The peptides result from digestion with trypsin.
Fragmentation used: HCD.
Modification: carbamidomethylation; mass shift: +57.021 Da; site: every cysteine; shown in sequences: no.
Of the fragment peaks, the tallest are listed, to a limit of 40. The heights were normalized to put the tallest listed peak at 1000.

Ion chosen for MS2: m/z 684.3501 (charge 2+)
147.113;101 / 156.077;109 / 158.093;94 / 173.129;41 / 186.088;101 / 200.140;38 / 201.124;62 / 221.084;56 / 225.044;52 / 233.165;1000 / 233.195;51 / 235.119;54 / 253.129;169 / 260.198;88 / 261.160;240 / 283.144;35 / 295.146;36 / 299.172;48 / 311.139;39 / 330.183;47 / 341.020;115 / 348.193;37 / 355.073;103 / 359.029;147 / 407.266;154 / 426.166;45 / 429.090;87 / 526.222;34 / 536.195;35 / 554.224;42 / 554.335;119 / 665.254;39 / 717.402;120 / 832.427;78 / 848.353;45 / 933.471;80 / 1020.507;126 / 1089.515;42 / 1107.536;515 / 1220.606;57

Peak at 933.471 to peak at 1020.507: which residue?
The spacing of 87.036 matches serine (S), whose residue mass is 87.032.

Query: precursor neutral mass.
Multiplying (m/z − 1.00728) by 2 gives a neutral mass of 1366.686 Da.

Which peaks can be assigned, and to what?
147.113  y1
173.129  int. LS-CO
201.124  int. LS
233.165  a2
260.198  y2
261.160  b2
283.144  int. YF-CO
295.146  int. FF
311.139  int. YF
330.183  b3-H2O
348.193  b3
407.266  y3
426.166  int. DYF
554.335  y4
717.402  y5
832.427  y6
933.471  y7
1020.507  y8
1107.536  y9

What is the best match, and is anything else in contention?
{"FLSSTDYFFLK": "99%"}

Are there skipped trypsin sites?
The peptide contains none.

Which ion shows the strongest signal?
m/z 233.165 is due to a2, that is, the first 2 residues (FL), charge 1+, minus CO.

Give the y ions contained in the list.
y1, y2, y3, y4, y5, y6, y7, y8 and y9.